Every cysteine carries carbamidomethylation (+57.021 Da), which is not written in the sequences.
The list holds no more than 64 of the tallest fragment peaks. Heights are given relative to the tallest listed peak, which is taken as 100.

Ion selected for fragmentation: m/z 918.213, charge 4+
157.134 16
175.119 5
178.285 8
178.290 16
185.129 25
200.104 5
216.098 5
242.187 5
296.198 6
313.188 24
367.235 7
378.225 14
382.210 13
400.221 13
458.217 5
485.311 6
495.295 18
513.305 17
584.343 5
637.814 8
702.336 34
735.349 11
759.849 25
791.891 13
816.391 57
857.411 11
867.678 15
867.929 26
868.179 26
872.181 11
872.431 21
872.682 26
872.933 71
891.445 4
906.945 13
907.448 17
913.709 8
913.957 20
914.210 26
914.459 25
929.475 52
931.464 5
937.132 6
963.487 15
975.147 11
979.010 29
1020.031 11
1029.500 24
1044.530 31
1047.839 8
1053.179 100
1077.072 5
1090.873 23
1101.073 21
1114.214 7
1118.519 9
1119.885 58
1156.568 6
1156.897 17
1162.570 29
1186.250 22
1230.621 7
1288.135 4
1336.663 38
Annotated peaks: 175.119 [y1 +R], 1118.519 [y9], 637.814 [y10++ +R], 702.336 [y11++ +E], 759.849 [y12++ +D], 816.391 [y13++ +I], 872.933 [y14++ +L], 929.475 [y15++ +L], 979.010 [y16++ +V], 1044.530 [y17++ +M], 1101.073 [y18++ +L], 1230.621 [y20++ +CV], 1288.135 [y21++ +D], 1336.663 [y22++ +P], 891.445 [y22+++], 937.132 [y23+++ +H], 975.147 [y24+++ +N], 1029.500 [y25+++ +Y], 1053.179 [y26+++ +A], 1090.873 [y27+++ +I], 1119.885 [y28+++ +S], 1162.570 [y29+++ +Q], 872.181 [y29++++], 1186.250 [y30+++ +A], 185.129 [b2 +IA], 313.188 [b3 +Q], 400.221 [b4 +S], 513.305 [b5 +I], 584.343 [b6 +A], 735.349 [b13++], 791.891 [b14++ +L], 857.411 [b15++ +M], 906.945 [b16++ +V], 963.487 [b17++ +L], 1020.031 [b18++ +L], 382.210 [b4-H2O], 495.295 [b5-H2O], 157.134 [a2], 485.311 [a5], 913.709 [parent-H2O++++], 913.957 [parent-NH3++++], 200.104 [int. AQ], 216.098 [int. QS], 872.431 [y29++++ iso1], 872.682 [y29++++ iso2], 907.448 [b16++ iso1], 914.210 [parent-NH3++++ iso1], 914.459 [parent-NH3++++ iso2]
Interpretation: IAQSIAYNHPDCVLMVLLIDERPEEVTEMQR
ID confidence: very high, 99%
Other contenders: none close
Modifications: only the fixed ones
Protein: Transcription termination factor Rho (rho, P0AG32)
Position in protein: 191-221
Species: Escherichia coli
Measured neutral mass: 3668.823 Da

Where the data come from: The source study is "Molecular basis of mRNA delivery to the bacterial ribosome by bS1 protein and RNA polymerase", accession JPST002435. Source organism: Escherichia coli. Sample details: fraction: peptide SEC fraction 5. Enzyme used for proteolysis: trypsin. Fragment spectra were generated by HCD and measured on Orbitrap Fusion Lumos.